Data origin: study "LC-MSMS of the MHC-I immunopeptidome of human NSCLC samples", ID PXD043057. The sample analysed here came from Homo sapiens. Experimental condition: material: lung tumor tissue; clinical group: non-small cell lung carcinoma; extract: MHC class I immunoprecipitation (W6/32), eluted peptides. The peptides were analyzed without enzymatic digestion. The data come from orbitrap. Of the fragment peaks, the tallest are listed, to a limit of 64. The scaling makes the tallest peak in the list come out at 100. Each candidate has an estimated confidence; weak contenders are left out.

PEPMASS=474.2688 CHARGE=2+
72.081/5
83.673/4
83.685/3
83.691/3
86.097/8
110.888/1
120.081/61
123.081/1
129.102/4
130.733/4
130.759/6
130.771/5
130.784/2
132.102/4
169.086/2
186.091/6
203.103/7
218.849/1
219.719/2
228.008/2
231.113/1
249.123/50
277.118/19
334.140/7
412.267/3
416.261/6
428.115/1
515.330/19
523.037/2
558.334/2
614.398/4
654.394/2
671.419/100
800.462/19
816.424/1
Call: FEGVVRQL
Probability correct: 0.50
Other possibilities: FEGVVRQI - 0.50
I/L variants: identical fragment masses.
Precursor neutral mass: 946.523 Da
What each peak is for the first candidate:
72.081/5 (immonium V)
83.673/4 (unknown)
83.685/3 (unknown)
83.691/3 (unknown)
86.097/8 (immonium L/I)
110.888/1 (unknown)
120.081/61 (immonium F)
123.081/1 (unknown)
129.102/4 (unknown)
130.733/4 (unknown)
130.759/6 (unknown)
130.771/5 (unknown)
130.784/2 (unknown)
132.102/4 (y1)
169.086/2 (unknown)
186.091/6 (unknown)
203.103/7 (unknown)
218.849/1 (unknown)
219.719/2 (unknown)
228.008/2 (unknown)
231.113/1 (unknown)
249.123/50 (a2)
277.118/19 (b2)
334.140/7 (b3)
412.267/3 (int(GVVR))
416.261/6 (y3)
428.115/1 (unknown)
515.330/19 (y4)
523.037/2 (unknown)
558.334/2 (unknown)
614.398/4 (y5)
654.394/2 (y6-NH3)
671.419/100 (y6)
800.462/19 (y7)
816.424/1 (unknown)